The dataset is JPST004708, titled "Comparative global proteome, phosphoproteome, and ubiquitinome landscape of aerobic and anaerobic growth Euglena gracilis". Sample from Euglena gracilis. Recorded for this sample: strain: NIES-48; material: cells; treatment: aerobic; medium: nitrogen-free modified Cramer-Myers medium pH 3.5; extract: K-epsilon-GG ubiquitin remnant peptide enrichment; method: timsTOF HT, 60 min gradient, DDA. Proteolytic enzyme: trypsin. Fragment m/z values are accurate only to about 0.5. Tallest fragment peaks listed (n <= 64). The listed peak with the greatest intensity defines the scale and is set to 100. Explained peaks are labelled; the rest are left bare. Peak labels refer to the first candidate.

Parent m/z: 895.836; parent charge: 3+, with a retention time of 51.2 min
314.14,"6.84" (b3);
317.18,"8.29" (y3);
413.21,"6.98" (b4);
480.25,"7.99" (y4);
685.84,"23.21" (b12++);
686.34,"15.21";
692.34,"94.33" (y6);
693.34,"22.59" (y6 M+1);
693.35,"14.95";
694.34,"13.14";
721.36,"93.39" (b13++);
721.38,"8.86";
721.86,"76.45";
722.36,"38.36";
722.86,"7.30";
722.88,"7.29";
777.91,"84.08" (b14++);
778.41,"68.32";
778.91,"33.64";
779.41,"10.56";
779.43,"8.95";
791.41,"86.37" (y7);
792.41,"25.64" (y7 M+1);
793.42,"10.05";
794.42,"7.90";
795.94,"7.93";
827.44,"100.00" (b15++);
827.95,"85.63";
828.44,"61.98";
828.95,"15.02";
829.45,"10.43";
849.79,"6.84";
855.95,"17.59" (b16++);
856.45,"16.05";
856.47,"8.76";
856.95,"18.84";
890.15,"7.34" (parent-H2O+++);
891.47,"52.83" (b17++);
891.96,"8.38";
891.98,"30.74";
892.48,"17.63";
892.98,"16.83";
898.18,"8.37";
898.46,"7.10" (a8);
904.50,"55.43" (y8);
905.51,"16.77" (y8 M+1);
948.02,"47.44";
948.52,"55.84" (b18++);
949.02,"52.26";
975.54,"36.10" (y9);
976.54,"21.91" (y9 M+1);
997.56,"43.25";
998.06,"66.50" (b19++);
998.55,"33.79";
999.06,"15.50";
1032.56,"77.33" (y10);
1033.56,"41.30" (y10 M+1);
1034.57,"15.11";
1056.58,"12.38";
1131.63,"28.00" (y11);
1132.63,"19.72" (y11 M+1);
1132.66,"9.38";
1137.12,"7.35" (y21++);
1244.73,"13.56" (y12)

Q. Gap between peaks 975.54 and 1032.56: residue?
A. The step is 57.02; glycine (G) has residue mass 57.02 and matches it.

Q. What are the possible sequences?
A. IAEVYHGRLAM[+15.9949]LAIVGALVPDYLGK
Confidence: very high, 99%

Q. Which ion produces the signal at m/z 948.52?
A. m/z 948.52 is identified as b18++, representing the first 18 residues (IAEVYHGRLAMLAIVGAL), charge 2+.

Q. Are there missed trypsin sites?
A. 1 (after R8).